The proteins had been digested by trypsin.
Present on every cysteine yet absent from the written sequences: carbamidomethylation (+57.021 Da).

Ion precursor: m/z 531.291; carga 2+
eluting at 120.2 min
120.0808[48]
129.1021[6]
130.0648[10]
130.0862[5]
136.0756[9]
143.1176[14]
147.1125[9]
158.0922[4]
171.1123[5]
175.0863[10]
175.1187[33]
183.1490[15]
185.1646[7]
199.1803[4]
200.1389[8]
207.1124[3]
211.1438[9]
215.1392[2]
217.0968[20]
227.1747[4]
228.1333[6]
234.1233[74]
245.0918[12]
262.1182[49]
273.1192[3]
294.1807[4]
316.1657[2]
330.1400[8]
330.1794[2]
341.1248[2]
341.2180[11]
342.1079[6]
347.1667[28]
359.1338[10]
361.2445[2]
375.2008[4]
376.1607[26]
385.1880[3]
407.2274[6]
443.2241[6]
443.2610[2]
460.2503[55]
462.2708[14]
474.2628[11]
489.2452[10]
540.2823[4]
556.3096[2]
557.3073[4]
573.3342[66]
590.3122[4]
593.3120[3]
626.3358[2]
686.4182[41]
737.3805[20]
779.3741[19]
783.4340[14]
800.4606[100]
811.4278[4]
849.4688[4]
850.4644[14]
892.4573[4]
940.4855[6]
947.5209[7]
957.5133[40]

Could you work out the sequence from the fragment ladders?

The neutral mass calculated from the precursor m/z 531.291 and charge 2+ is 1060.567 Da.

The y-ion series, read from the C-terminus, with a start of 19.018 (water plus a proton):
y1 175.1187: +156.1009 = R
y3 347.1667: +172.0480 = a gap that may be D + G (this step gives no order)
y4 460.2503: +113.0836 = L/I
y5 573.3342: +113.0839 = L/I
y6 686.4182: +113.0840 = L/I
y7 800.4606: +114.0424 = N
y8 947.5209: +147.0603 = F
MH+ minus the last y ion: 114.05 = N

b series, reading in from the N-terminus, initial value a proton (1.007):
b2 262.1182: +261.1109 = a gap that may be F + N (this step gives no order)
b3 376.1607: +114.0425 = N
b4 489.2452: +113.0845 = L/I

What the steps support is NFNLLL<gap 172.0480>R; they leave the rest open. L stands for leucine or isoleucine, which have the same mass.

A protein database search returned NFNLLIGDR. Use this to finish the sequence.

172.0480 Da is GD, whose residues add up to 172.048.
Its calculated mass is 1060.567 Da, and the precursor gives 1060.567.

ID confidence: very strong, 99%
Fragment assignments:
175.1187  y(1)
347.1667  y(3)
460.2503  y(4)
573.3342  y(5)
686.4182  y(6)
800.4606  y(7)
947.5209  y(8)
474.2628  y(8)^2+
262.1182  b(2)
376.1607  b(3)
489.2452  b(4)
158.0922  y(1)-17
273.1192  y(2)-17
330.1400  y(3)-17
443.2241  y(4)-17
556.3096  y(5)-17
783.4340  y(7)-17
245.0918  b(2)-17
359.1338  b(3)-17
234.1233  a(2)
143.1176  IG-28 internal
171.1123  IG internal
199.1803  LL-28 internal
200.1389  NL-28 internal
227.1747  LL internal
228.1333  NL internal
341.2180  NLL internal
375.2008  FNL internal
120.0808  imm. F